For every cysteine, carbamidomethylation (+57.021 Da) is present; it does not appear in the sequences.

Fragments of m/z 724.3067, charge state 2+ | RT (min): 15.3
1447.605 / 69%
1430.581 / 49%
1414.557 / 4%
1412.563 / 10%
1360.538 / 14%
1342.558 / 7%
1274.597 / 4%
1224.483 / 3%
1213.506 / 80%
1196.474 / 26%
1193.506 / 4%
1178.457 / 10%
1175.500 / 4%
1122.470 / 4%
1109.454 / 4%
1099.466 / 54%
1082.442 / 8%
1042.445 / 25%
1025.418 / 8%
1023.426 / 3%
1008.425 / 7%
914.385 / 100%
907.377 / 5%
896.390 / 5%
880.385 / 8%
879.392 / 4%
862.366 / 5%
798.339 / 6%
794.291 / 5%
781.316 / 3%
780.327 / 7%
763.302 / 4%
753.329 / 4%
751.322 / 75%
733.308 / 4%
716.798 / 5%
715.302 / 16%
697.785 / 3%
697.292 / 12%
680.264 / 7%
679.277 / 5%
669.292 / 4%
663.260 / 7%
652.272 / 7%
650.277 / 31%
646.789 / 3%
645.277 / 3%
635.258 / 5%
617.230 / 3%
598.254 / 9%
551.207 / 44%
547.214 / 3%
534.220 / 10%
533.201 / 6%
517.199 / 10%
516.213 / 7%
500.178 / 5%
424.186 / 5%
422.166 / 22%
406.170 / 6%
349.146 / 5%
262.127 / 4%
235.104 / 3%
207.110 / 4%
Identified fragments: a2 at 207.11; b2 at 235.10; b3 at 349.15; b4 at 406.17; y3 at 422.17; b5-H2O at 516.21; b5-NH3 at 517.20; y4-H2O at 533.20; b5 at 534.22; y4 at 551.21; y10-H2O^2 at 598.25; y5 at 650.28; a6 at 669.29; b6-H2O at 679.28; b6-NH3 at 680.26; b6 at 697.29; p-H2O^2 at 715.30; y6-H2O at 733.31; y6 at 751.32; b7-H2O at 780.33; b7-NH3 at 781.32; b7 at 798.34; b8-H2O at 879.39; b8-NH3 at 880.39; y7-H2O at 896.39; y7 at 914.39; b9-H2O at 1008.43; y8-NH3 at 1025.42; y8 at 1042.45; y9-NH3 at 1082.44; y9 at 1099.47; y10-NH3 at 1196.47; y10 at 1213.51; y11-H2O at 1342.56; p at 1447.61
ID: SFNGQYTVECDK - 99%
PTMs: only the fixed ones | Molecular formula: C61H90N16O23S | Error: -6.7 ppm | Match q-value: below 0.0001 | Protein: Peptidase A1 domain-containing protein (PDIGIT_LOCUS8039, A0A9W4UGL7) | Residues: 261-272 | Organism: Periconia digitata | Residues the ladder does not order: S1-F2, C10-K12
Likely also present: GVVANTLDENECK (2+, m/z 724.83): y6 at 794.29; y7 at 907.38; y9 at 1122.47; y10 at 1193.51

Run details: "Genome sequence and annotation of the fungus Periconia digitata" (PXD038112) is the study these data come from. The sample was taken from Periconia digitata. Sample conditions: strain: Y3 (CNCM I-4278); material: mycelium. Peptides were produced with trypsin as the protease. The instrument used was timsTOF Pro.